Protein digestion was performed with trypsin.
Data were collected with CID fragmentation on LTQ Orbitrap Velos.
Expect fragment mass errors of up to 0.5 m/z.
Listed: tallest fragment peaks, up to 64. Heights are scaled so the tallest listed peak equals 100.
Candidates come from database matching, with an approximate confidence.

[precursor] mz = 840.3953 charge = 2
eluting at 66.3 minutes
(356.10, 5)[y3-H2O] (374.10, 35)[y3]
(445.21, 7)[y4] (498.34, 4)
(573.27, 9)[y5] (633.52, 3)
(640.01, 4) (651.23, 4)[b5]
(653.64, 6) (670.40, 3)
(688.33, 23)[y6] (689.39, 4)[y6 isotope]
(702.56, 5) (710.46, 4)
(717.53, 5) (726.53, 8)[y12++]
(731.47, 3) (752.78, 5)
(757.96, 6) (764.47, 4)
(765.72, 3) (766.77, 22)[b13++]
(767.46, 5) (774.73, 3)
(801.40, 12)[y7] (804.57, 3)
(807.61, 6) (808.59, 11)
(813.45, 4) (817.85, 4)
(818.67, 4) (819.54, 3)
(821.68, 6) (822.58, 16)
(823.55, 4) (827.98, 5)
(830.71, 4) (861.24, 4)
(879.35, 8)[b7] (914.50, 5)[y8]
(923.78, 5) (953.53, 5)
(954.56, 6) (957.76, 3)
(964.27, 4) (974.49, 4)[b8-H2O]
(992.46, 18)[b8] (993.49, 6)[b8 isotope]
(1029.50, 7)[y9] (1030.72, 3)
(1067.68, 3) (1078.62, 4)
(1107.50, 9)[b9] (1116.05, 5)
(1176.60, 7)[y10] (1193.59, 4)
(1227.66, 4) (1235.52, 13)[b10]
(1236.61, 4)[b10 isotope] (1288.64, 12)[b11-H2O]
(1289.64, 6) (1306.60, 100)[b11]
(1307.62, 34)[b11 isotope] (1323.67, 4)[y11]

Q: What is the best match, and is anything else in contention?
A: LDQFM(+15.99)DLIDKAPEE
Reliability: 99%

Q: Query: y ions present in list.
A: y3, y4, y5, y6, y7, y8, y9, y10, y11 and y12.

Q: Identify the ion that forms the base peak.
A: At m/z 1306.60 the ion is b11, which denotes the first 11 residues (LDQFMDLIDKA), charge 1+.